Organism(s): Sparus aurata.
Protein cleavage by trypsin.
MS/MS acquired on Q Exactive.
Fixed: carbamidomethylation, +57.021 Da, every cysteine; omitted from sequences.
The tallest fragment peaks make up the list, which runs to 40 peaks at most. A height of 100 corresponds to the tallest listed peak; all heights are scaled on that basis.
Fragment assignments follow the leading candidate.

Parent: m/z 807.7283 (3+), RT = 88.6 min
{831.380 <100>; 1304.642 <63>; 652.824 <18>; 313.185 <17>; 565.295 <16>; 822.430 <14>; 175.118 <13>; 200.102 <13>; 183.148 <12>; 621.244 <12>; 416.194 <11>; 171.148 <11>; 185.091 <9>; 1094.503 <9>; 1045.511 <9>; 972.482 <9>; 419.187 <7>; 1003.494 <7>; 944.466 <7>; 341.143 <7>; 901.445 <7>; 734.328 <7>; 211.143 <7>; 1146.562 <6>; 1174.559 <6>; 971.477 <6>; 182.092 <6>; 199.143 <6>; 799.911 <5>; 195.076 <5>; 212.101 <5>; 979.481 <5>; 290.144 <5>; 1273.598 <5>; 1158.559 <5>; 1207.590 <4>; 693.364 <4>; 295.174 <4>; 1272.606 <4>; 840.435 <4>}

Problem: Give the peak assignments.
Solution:
  831.380 y7
  313.185 b3
  822.430 b8-H2O
  175.118 y1
  183.148 LP-CO internal
  621.244 y5
  416.194 y7++
  171.148 a2
  1045.511 y9
  419.187 y3
  1003.494 b9
  944.466 y8
  734.328 y6
  211.143 LP internal
  1146.562 y10
  1174.559 b11
  199.143 b2
  290.144 y2
  693.364 b7
  295.174 b3-H2O
  840.435 b8

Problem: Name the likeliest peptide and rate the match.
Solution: VVNAAHTFYNGTTTLPISDEDR
ID confidence: 99%

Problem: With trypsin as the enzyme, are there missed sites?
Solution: It has none.

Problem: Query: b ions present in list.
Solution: b2, b3, b7, b8, b9 and b11.